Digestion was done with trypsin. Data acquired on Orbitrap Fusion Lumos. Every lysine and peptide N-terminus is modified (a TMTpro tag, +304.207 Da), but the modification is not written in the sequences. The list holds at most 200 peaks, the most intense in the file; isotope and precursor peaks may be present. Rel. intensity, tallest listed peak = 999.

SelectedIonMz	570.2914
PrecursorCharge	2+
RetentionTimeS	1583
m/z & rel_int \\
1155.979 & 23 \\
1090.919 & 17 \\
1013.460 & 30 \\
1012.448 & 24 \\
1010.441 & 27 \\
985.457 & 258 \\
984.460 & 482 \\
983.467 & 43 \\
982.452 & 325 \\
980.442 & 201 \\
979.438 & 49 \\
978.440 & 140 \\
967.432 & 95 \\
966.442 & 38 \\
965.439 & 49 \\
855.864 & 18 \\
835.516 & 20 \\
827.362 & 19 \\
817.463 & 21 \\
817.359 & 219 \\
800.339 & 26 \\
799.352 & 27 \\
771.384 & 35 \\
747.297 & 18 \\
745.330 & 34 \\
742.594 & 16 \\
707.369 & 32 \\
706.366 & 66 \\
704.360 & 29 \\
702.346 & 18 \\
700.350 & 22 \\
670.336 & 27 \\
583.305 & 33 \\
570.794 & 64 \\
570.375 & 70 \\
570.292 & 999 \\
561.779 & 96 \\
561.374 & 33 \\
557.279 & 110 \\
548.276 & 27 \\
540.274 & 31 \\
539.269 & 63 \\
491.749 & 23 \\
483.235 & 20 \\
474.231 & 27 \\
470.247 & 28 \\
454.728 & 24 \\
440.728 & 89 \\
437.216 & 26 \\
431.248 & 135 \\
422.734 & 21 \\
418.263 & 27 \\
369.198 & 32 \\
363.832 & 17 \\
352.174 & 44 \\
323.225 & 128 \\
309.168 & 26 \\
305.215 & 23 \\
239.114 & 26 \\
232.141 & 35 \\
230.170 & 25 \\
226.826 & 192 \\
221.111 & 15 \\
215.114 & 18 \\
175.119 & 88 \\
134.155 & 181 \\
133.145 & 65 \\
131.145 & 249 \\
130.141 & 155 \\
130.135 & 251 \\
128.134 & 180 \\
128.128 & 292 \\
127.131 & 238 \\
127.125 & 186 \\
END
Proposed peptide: YDSTHGR, highly likely
Mods: only the fixed ones
Molecular formula: C42[13C]7H75N13[15N]2O16
Calculated monoisotopic mass: 1138.5692 Da
Mass error: -0.8 ppm
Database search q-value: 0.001
Measured neutral mass: 1138.568 Da
Fragment assignments:
127.125 tag reporter
127.131 tag reporter
128.128 tag reporter
128.134 tag reporter
130.135 tag reporter
130.141 tag reporter
131.145 tag reporter
133.145 tag reporter
134.155 tag reporter
175.119 y1
215.114 y2-NH3
232.141 y2
305.215 tag ion
352.174 y3-NH3
369.198 y3
454.728 b5 2+
470.247 y4
474.231 b6-H2O 2+
483.235 b6 2+
539.269 y5-H2O
540.274 y5-H2O isotope
557.279 y5
561.779 precursor-NH3 2+
570.292 precursor 2+
570.794 precursor 2+ isotope
583.305 b2
670.336 b3
771.384 b4